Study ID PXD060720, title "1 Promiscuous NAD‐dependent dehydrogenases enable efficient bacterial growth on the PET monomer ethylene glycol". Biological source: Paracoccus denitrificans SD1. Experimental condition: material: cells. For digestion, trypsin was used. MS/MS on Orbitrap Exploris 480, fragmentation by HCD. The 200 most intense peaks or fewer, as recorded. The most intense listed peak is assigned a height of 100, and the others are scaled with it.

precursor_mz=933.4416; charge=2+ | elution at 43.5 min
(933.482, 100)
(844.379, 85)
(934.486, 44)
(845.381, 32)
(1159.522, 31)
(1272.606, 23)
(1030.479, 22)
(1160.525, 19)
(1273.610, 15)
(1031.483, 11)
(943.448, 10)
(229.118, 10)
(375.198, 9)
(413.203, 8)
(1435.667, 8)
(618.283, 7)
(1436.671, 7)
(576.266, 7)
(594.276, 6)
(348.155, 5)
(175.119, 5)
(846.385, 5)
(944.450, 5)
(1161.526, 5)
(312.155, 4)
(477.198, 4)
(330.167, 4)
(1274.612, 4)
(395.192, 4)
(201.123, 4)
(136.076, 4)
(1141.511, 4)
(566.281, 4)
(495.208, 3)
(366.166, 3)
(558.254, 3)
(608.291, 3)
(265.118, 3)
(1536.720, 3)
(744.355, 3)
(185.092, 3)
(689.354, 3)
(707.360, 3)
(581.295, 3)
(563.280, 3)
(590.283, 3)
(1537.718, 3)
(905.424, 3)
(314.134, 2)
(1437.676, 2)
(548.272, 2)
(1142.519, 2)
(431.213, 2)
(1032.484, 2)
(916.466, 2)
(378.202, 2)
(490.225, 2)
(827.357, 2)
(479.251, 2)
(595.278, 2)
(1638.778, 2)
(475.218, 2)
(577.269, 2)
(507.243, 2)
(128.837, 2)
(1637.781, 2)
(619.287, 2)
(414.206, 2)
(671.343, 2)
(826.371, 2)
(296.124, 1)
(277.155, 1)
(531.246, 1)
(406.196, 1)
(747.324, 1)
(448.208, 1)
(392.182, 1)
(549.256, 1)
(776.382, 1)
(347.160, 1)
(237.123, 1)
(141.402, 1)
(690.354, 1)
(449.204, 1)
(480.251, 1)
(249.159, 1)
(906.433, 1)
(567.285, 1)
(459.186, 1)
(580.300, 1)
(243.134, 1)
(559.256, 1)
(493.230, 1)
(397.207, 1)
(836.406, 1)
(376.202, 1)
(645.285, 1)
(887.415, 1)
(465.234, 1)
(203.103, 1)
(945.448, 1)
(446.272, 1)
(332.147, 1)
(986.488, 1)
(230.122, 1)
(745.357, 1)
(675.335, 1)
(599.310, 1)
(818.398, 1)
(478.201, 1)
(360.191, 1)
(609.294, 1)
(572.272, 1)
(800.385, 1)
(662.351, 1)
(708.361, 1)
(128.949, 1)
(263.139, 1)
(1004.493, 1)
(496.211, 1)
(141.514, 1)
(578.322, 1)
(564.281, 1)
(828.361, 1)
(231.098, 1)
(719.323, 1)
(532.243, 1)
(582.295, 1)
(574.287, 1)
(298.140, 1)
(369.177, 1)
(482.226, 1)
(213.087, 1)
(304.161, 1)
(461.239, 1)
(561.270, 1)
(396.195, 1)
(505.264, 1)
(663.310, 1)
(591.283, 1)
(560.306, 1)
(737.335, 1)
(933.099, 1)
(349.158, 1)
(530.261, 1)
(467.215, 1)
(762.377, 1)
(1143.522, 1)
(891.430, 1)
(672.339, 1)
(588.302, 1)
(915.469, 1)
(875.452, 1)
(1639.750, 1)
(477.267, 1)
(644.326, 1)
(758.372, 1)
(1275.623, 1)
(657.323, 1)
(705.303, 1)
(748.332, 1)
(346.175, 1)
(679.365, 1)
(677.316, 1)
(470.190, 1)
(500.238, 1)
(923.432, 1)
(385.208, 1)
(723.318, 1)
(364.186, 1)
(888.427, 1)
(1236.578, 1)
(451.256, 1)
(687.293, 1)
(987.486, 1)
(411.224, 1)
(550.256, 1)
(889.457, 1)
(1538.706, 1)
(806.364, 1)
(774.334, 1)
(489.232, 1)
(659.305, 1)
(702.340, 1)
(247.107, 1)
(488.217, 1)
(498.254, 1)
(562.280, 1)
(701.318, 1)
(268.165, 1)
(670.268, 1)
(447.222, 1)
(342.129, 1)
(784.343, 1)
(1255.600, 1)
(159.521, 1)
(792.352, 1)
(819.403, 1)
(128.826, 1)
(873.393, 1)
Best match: VETTYIESVPEGADAER (confident, 99%)
Mods: none
Organism: Paracoccus denitrificans
Stretches of unproven order: V1-E2, G12-A13
Peaks accounted for:
imm(Y): 136.076
y1: 175.119
int TT-18: 185.092
a2: 201.123
int TT: 203.103
int ET-18: 213.087
b2: 229.118
b2+i: 230.122
int ET: 231.098
int TY-28: 237.123
int IE: 243.134
int TY-18: 247.107
int YI-28: 249.159
int TY: 265.118
int YI: 277.155
y2: 304.161
b3-18: 312.155
int ETT-18: 314.134
b3: 330.167
int ETT: 332.147
int TTY-18: 348.155
int TTY-18+i: 349.158
int TYI-18: 360.191
int TTY: 366.166
y3: 375.198
y3+i: 376.202
int TYI: 378.202
int YIE: 406.196
b4-18: 413.203
b4-18+i: 414.206
b4: 431.213
int PEGAD: 470.190
int TTYI: 479.251
int TTYI+i: 480.251
y4: 490.225
int YIES: 493.230
int ETTY: 495.208
int ETTY+i: 496.211
int TYIE: 507.243
a5: 566.281
a5+i: 567.285
b5-18: 576.266
b5-18+i: 577.269
b5: 594.276
b5+i: 595.278
y6: 618.283
y6+i: 619.287
a6: 679.365
b6-18: 689.354
b6-18+i: 690.354
b6: 707.360
b6+i: 708.361
y7: 747.324
y7+i: 748.332
b7-18: 818.398
b7-18+i: 819.403
y8-18: 826.371
y8-17: 827.357
y8-17+i: 828.361
b7: 836.406
y8: 844.379
y8+i: 845.381
y8+2i: 846.385
b8-18: 905.424
b8-18+i: 906.433
b8: 923.432
y9: 943.448
y9+i: 944.450
y9+2i: 945.448
b9-18: 1004.493
y10: 1030.479
y10+i: 1031.483
y10+2i: 1032.484
y11-18: 1141.511
y11-18+i: 1142.519
y11-18+2i: 1143.522
y11: 1159.522
y11+i: 1160.525
y11+2i: 1161.526
y12: 1272.606
y12+i: 1273.610
y12+2i: 1274.612
y12+3i: 1275.623
y13: 1435.667
y13+i: 1436.671
y13+2i: 1437.676
y14: 1536.720
y14+i: 1537.718